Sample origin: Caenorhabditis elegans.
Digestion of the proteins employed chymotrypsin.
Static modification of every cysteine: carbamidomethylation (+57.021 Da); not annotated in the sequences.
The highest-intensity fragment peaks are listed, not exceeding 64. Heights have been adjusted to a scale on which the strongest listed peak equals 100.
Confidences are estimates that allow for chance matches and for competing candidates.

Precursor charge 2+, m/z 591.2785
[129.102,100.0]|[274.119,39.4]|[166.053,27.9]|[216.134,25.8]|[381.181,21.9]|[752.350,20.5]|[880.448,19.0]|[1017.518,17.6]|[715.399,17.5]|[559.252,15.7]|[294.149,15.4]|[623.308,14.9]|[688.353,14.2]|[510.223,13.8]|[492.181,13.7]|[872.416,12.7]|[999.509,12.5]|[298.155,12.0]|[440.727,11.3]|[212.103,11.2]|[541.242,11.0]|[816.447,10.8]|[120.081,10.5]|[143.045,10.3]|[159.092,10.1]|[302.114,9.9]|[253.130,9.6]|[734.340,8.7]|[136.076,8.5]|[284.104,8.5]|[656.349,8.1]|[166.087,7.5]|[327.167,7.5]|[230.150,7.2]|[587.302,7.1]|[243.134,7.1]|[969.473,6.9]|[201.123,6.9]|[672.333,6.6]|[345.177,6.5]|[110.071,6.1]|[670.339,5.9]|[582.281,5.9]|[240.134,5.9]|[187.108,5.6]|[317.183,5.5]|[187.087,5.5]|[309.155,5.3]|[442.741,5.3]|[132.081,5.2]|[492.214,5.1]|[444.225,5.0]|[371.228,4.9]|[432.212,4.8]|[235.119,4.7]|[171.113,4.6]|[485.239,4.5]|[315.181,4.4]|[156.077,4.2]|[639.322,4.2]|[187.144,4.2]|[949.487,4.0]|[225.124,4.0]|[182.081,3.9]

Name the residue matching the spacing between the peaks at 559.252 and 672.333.
gap=113.081; residue=leucine or isoleucine (L/I); residue mass=113.084

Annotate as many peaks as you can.
166.053 [y1], 294.149 [y2], 381.181 [y3], 510.223 [y4], 623.308 [y5], 752.350 [y6], 880.448 [y7], 440.727 [y7^2], 302.114 [b2], 559.252 [b4], 672.333 [b5], 230.150 [y2-CH4SO], 317.183 [y3-CH4SO], 492.214 [y4-H2O], 688.353 [y6-CH4SO], 734.340 [y6-H2O], 816.447 [y7-CH4SO], 432.212 [y7-NH3^2], 284.104 [b2-H2O], 541.242 [b4-H2O], 274.119 [a2], 327.167 [internal-ESK-H2O], 345.177 [internal-ESK], 371.228 [internal-KEI], 444.225 [internal-WKE], 159.092 [immonium W]

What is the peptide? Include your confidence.
DWKEIESKM[+15.9949] - 99%

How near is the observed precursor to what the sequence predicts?
Theoretical m/z = 591.2790, thus error = -0.8 ppm.

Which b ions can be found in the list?
b2, b4 and b5.

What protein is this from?
Prolyl 4-hydroxylase subunit alpha-1 (dpy-18, Q10576), residues 91 to 99 (other genes whose proteins hold it: 1).